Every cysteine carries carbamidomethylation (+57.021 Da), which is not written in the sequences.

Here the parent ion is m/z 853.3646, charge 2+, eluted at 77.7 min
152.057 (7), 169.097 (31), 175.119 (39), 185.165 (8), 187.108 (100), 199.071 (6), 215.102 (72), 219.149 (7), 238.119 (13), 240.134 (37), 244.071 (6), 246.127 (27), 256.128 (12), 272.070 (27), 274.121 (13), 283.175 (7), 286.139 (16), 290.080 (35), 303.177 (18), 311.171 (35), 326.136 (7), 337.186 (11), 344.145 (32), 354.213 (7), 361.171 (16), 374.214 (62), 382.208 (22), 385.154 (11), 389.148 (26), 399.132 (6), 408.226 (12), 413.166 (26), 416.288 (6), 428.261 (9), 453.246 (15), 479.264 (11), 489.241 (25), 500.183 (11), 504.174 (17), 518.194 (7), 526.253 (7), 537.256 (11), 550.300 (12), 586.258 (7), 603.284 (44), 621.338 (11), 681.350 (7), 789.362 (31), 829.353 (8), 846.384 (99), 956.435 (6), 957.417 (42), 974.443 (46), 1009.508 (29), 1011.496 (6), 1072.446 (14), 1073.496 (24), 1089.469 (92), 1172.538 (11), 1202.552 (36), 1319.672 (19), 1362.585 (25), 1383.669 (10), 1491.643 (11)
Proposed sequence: DVECLDQGWNDAQR, almost certain
Precursor mass error: -0.9 ppm
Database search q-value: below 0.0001
Protein: Cytochrome c domain-containing protein (SPOA0039, Q5LLJ8)
Protein's organism: Ruegeria pomeroyi
Observed mass: 1704.715 Da
Explained peaks: 175.119 -> y1; 187.108 -> a2; 215.102 -> b2; 246.127 -> internal CL-CO; 272.070 -> internal EC-H2O; 274.121 -> internal CL; 290.080 -> internal EC; 303.177 -> y2; 326.136 -> b3-H2O; 344.145 -> b3; 374.214 -> y3; 389.148 -> internal VEC; 489.241 -> y4; 504.174 -> b4; 518.194 -> internal ECLD; 586.258 -> y5-NH3; 603.284 -> y5; 789.362 -> y6; 829.353 -> y7-NH3; 846.384 -> y7; 956.435 -> y8-H2O; 957.417 -> y8-NH3; 974.443 -> y8; 1072.446 -> y9-NH3; 1089.469 -> y9; 1202.552 -> y10; 1362.585 -> y11

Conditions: The study covers Alteromonas macleodii and Ruegeria pomeroyi DSS-3. The sample: strain: DSS-3; material: cells; medium: glucose + acetate. Digestion of the proteins employed trypsin. Analysis was carried out on Orbitrap Fusion.